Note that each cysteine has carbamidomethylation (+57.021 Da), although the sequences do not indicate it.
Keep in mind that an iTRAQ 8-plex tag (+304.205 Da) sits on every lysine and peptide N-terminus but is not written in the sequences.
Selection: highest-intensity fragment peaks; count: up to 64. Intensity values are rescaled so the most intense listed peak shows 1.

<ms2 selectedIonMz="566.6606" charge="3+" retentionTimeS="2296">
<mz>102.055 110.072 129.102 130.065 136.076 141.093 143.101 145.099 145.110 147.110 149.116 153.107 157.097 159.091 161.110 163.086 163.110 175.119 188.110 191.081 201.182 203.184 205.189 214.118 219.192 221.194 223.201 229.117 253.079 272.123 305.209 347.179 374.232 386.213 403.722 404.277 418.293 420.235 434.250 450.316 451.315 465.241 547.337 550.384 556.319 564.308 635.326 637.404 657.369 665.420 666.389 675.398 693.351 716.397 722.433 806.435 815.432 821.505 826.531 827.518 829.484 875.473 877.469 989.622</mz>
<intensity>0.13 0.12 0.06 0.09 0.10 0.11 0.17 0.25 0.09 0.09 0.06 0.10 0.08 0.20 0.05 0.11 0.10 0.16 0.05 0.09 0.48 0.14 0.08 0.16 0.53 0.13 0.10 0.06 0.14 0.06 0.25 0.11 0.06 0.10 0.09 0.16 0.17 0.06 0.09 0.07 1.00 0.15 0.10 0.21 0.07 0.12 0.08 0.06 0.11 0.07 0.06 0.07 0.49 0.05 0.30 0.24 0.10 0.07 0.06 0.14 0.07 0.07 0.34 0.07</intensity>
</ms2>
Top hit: CVELAVGDVK (0.99)
Modified residues: only the fixed ones
Calculated mass: 1696.9643 Da
Matched intensity: 36%
Cleavages seen: 8 of 9
Peak annotations:
E immonium	102.055
VGD internal	272.123
cleaved tag	305.209
y1	451.315
b1	465.241
y2	550.384
b2	564.308
b3	693.351
y4	722.433
b4	806.435
y5	821.505
b5	877.469

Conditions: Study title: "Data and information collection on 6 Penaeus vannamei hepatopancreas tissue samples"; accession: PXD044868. organism=Penaeus vannamei. The sample: material: hepatopancreas; treatment: white spot syndrome virus infection; time: 12 h post infection. Digestion enzyme: trypsin. Instrument: Q Exactive HF.